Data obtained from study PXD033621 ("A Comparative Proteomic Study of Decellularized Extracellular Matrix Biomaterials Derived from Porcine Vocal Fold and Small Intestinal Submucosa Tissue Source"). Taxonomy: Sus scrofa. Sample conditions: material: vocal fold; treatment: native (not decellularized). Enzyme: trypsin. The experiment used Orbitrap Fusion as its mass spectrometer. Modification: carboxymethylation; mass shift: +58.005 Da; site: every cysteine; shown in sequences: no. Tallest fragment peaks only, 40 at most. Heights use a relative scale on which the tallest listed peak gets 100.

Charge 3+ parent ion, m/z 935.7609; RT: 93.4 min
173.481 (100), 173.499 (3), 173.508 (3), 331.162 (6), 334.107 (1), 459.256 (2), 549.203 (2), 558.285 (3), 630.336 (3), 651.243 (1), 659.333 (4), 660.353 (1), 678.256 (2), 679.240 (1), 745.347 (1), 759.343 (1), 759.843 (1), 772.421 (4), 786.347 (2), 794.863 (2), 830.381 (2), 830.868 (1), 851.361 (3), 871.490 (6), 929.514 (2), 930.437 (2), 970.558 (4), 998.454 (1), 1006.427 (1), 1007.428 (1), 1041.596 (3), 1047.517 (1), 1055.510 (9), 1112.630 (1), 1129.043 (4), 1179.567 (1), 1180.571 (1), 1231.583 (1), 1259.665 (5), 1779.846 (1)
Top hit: ADM[Oxidation]NTFPNFTFEDPKFEAVEKPQS
Probability correct: 0.90
PTMs: oxidation on M3
Calculated mass: 2804.2640 Da
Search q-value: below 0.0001
Protein's organism: Sus scrofa
Precursor neutral mass: 2804.261 Da
Identified fragments: 331.162 = y3, 334.107 = b3, 459.256 = y4, 549.203 = b5, 630.336 = y11++, 678.256 = b6-H2O, 679.240 = b6-NH3, 1055.510 = y18++, 1129.043 = y19++, 1179.567 = y20++, 1259.665 = y11